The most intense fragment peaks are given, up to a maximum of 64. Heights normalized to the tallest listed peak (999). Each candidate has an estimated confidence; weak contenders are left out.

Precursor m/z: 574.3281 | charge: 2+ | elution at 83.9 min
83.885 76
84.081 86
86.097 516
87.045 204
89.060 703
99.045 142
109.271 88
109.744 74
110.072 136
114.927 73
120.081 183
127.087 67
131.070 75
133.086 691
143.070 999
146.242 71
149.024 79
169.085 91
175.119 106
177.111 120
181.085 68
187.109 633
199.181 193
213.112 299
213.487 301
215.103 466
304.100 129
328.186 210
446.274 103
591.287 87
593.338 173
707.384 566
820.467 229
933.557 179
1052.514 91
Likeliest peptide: DVLINFASLR
Reliability: 99%
Modified residues: none | Error: +1.7 ppm | Intensity explained: 41% | Bonds covered: 6 of 9 | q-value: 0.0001 | Source protein: ATP-citrate synthase (ACLY, P53396) | Position in protein: 567-576 | Species: Homo sapiens
What each peak is: 86.097 [immonium L/I] | 120.081 [immonium F] | 175.119 [y1] | 187.109 [a2] | 215.103 [b2] | 328.186 [b3] | 446.274 [y4] | 593.338 [y5] | 707.384 [y6] | 820.467 [y7] | 933.557 [y8]

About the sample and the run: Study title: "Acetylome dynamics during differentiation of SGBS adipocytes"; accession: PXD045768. The sample was sourced from Homo sapiens. Urea lysis, reduction/alkylation, tryptic digestion, acetyl-lysine peptide immunoaffinity enrichment (PTMScan); label-free nanoLC C18 170 min gradient, Q Exactive HF positive-mode DDA top 10. The sample: strain: SGBS; material: differentiating adipocytes (cells); treatment: adipogenic differentiation; extract: acetyl-lysine immunoaffinity enriched peptides. The peptides come from proteins digested with trypsin. For these measurements the instrument was Q Exactive HF.